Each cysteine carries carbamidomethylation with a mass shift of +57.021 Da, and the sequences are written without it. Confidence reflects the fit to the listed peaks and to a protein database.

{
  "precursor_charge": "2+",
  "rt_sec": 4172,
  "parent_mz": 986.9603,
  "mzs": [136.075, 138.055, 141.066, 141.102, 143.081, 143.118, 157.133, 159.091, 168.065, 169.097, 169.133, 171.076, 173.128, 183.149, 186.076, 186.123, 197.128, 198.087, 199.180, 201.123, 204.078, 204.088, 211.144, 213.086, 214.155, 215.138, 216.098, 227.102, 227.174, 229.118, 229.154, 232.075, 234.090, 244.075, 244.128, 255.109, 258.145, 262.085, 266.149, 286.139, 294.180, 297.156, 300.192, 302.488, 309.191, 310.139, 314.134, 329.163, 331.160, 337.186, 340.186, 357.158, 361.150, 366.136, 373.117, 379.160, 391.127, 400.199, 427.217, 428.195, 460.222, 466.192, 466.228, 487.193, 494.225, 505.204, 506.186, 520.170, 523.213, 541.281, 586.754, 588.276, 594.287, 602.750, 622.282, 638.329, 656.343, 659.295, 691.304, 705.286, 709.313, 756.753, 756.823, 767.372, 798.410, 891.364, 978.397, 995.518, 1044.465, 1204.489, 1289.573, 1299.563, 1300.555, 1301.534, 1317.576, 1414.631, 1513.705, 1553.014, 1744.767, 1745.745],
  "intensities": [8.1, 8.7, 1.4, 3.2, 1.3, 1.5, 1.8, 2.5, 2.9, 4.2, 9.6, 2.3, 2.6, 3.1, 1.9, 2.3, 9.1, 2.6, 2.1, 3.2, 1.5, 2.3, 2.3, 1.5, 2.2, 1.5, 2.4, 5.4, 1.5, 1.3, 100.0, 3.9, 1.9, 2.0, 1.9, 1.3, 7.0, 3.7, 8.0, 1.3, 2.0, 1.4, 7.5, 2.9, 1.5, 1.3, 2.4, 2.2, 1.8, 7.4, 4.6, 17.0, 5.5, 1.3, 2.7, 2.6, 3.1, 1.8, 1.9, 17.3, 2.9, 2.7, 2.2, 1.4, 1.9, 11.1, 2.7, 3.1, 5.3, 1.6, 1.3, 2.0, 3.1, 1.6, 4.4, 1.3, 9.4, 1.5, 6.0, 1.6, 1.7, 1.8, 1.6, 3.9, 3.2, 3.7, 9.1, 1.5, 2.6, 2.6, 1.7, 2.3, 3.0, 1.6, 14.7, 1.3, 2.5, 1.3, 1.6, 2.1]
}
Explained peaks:
- 141.102: int(AP-CO)
- 159.091: Imm-W
- 169.097: int(AP)
- 169.133: int(PV-CO)
- 186.123: int(GK)
- 197.128: int(PV)
- 204.078: int(CA-CO)
- 211.144: y2-H2O
- 227.102: int(PE)
- 229.154: y2
- 232.075: int(CA)
- 234.090: a2
- 244.075: b2-H2O
- 262.085: b2
- 300.192: y3
- 314.134: int(SPE)
- 340.186: int(PEL)
- 357.158: int(PVC)
- 373.117: b3-H2O
- 391.127: b3
- 427.217: int(SPEL)
- 428.195: int(PVCA)
- 460.222: y4
- 520.170: b4
- 602.750: b10^2
- 656.343: y6
- 659.295: b11^2
- 705.286: b6
- 891.364: b7
- 978.397: b8
- 995.518: y9
- 1204.489: b10
- 1299.563: b11-H2O
- 1300.555: b11-NH3
- 1317.576: b11
- 1414.631: b12
- 1513.705: b13
- 1744.767: b15
Suggested sequence: CTEEGKWSPELPVCAPI, very high, 99%
Mods: only the fixed ones
Monoisotopic mass: 1971.9070 Da
Precursor error: -0.5 ppm
Matched intensity: 61%
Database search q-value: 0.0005
Protein match: Beta-2-glycoprotein 1 (APOH, P02749)
Position in protein: 124-140
Measured neutral mass: 1971.906 Da
Cleavage: one end was not made by the enzyme
Residues whose order the peaks leave open: C1-T2, G5-K6, P9-E10, P16-I17

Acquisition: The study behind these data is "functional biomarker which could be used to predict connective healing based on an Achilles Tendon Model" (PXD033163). organism=Homo sapiens. Sample conditions: material: Achilles tendon biopsy; clinical group: acute Achilles tendon rupture; method: C18 nanoLC, Q Exactive HF, data-dependent HCD. Proteins were cut into peptides with trypsin. Fragmentation = HCD.